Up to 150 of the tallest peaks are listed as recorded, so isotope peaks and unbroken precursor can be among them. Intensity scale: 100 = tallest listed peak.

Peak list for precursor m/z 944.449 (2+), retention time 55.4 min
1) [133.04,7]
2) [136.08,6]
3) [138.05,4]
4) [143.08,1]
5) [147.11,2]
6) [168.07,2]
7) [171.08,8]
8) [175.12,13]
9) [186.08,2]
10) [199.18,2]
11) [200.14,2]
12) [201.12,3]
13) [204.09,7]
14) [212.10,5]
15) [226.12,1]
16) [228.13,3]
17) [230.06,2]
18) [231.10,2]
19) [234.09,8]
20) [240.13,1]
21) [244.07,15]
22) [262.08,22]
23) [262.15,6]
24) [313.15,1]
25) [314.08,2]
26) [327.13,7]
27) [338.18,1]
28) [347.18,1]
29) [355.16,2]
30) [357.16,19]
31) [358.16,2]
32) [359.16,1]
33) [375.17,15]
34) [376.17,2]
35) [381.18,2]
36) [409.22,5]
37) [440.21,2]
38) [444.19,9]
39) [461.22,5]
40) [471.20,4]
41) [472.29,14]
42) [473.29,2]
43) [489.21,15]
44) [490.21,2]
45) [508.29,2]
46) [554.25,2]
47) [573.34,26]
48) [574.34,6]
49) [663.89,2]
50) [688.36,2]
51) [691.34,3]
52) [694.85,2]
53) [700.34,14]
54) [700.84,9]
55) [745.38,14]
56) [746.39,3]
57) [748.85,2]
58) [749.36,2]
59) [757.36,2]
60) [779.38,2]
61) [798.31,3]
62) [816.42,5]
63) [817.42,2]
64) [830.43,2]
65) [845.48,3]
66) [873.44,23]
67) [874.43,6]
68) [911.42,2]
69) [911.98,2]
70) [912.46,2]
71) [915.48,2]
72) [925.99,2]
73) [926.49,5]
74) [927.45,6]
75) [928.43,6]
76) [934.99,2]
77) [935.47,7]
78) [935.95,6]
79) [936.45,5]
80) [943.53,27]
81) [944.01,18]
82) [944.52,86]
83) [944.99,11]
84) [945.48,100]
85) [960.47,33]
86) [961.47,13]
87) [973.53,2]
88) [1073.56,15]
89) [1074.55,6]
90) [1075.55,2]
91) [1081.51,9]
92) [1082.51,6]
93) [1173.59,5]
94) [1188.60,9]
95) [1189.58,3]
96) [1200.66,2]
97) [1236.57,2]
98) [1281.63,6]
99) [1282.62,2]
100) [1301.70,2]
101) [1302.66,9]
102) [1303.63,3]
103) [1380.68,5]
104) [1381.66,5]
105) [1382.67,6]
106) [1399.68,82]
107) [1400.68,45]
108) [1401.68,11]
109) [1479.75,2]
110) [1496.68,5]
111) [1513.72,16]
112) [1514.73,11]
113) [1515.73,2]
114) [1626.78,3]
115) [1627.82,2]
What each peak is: y1 at 175.12, y2 at 262.15, y4 at 472.29, y5 at 573.34, y6 at 688.36, y7 at 745.38, y8 at 816.42, y9 at 873.44, y10 at 960.47, y11 at 1073.56, y12 at 1188.60, y14 at 1399.68, y14^2+ at 700.34, y15 at 1513.72, y15^2+ at 757.36, b2 at 262.08, b3 at 375.17, b4 at 489.21, b8 at 928.43, y14-H2O at 1381.66, y14-NH3 at 1382.67, y14-H2O^2+ at 691.34, y15-NH3 at 1496.68, y15-NH3^2+ at 748.85, b2-H2O at 244.07, b3-H2O at 357.16, b4-H2O at 471.20, b7-NH3 at 798.31, a1 at 133.04, a2 at 234.09, a3 at 347.18, a4 at 461.22, internal LN-CO at 200.14, internal LS at 201.12, internal NP at 212.10, internal LN at 228.13, internal PND at 327.13, internal PNDL at 440.21, b3-H2O isotope at 358.16, b3 isotope at 376.17, y4 isotope at 473.29, b4 isotope at 490.21, y5 isotope at 574.34, y14^2+ isotope at 700.84, y7 isotope at 746.39, y15-NH3^2+ isotope at 749.36, y8 isotope at 817.42, y10 isotope at 961.47, y11 isotope at 1074.55, y11 2nd isotope at 1075.55, y14 isotope at 1400.68, y14 2nd isotope at 1401.68, y15 isotope at 1514.73, y15 2nd isotope at 1515.73
Best hit: C[Carbamidomethyl]TLNPNDLSGAGDTPISR
How sure: high, 99%
Mods: carbamidomethylation on C1 | Elemental formula: C76H126N24O30S | Monoisotopic mass: 1886.8792 Da | Bond coverage: 14 of 17 | Measured neutral mass: 1886.883 Da | Order not shown by the fragments: C1-T2, P5-N6, P15-I16

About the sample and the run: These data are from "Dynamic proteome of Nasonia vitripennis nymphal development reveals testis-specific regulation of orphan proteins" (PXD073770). The sample originates from Nasonia vitripennis. Digestion of the proteins employed trypsin. The mass spectrometer used for acquisition was Q Exactive HF.